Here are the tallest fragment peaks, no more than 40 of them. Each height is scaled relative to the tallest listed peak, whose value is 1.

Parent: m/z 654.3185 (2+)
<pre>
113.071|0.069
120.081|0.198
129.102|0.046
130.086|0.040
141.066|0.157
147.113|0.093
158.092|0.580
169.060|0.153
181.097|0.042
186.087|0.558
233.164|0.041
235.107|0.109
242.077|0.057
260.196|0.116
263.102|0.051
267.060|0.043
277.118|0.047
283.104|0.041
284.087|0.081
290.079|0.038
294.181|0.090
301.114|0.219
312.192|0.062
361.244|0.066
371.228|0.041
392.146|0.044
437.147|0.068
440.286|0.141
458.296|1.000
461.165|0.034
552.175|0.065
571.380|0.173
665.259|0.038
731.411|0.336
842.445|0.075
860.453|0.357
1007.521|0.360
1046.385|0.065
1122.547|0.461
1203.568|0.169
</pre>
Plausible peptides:
#1 NADFEC(cam)LPTLK | 99%
Monoisotopic mass: 1306.6227 Da
Mass error: -0.2 ppm
Intensity explained: 88%
Bond coverage: 9 of 10
Order not fixed by the main ion series: N1-A2
Identified fragments: 120.081 [F immonium] | 129.102 [y(1)-18] | 130.086 [y(1)-17] | 147.113 [y(1)] | 158.092 [a(2)] | 169.060 [b(2)-17] | 186.087 [b(2)] | 235.107 [internal-DF-28] | 260.196 [y(2)] | 263.102 [internal-DF] | 277.118 [internal-FE] | 283.104 [b(3)-18] | 284.087 [b(3)-17] | 290.079 [internal-EC(cam)] | 294.181 [internal-LPT-18] | 301.114 [b(3)] | 312.192 [internal-LPT] | 361.244 [y(3)] | 392.146 [internal-DFE] | 437.147 [internal-FEC(cam)] | 440.286 [y(4)-18] | 458.296 [y(4)] | 552.175 [internal-DFEC(cam)] | 571.380 [y(5)] | 731.411 [y(6)] | 842.445 [y(7)-18] | 860.453 [y(7)] | 1007.521 [y(8)] | 1122.547 [y(9)]

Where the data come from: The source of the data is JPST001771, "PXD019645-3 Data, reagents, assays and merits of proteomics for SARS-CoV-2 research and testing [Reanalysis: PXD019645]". Conditions of this sample: material: cells. Enzyme: trypsin. Instrument of acquisition: Orbitrap Fusion Lumos.